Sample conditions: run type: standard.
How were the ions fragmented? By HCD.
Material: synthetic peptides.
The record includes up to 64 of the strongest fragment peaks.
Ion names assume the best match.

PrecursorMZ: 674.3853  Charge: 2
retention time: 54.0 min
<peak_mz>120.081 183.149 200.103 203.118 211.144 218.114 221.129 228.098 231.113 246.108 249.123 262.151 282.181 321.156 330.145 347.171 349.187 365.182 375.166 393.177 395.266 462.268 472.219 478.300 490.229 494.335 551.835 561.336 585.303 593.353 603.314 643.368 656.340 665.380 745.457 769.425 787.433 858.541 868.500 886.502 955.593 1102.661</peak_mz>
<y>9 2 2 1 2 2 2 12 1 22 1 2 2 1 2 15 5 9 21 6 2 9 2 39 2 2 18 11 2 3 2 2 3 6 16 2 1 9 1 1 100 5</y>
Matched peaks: [(262.151, "y2 +SR"), (349.187, "y3 +S"), (462.268, "y4 +L"), (561.336, "y5 +V"), (745.457, "y7 +AL"), (858.541, "y8 +L"), (955.593, "y9 +P"), (478.300, "y9++"), (1102.661, "y10 +F"), (551.835, "y10++"), (246.108, "b3 +SGT"), (393.177, "b4 +F"), (490.229, "b5 +P"), (603.314, "b6 +L"), (787.433, "b8 +AL"), (886.502, "b9 +V"), (593.353, "y11-H2O++"), (228.098, "b3-H2O"), (375.166, "b4-H2O"), (472.219, "b5-H2O"), (585.303, "b6-H2O"), (656.340, "b7-H2O"), (769.425, "b8-H2O"), (868.500, "b9-H2O"), (218.114, "a3"), (365.182, "a4"), (665.380, "precursor-H2O++"), (183.149, "PL-CO internal"), (211.144, "PL internal"), (221.129, "TF-CO internal"), (231.113, "TF-H2O internal"), (249.123, "TF internal"), (282.181, "PLA internal"), (395.266, "PLAL internal"), (494.335, "PLALV internal"), (120.081, "imm. F")]
Ranking: {"SGTFPLALVLSSR": 0.99}
PTMs: none | Chemical formula: C61H102N16O18 | Mass error: +0.2 ppm | Share of listed intensity explained: 93% | Bond coverage: 8 of 12 | Observed mass: 1346.756 Da | Order taken from the database: S1-T3, A7-L8, S12-R13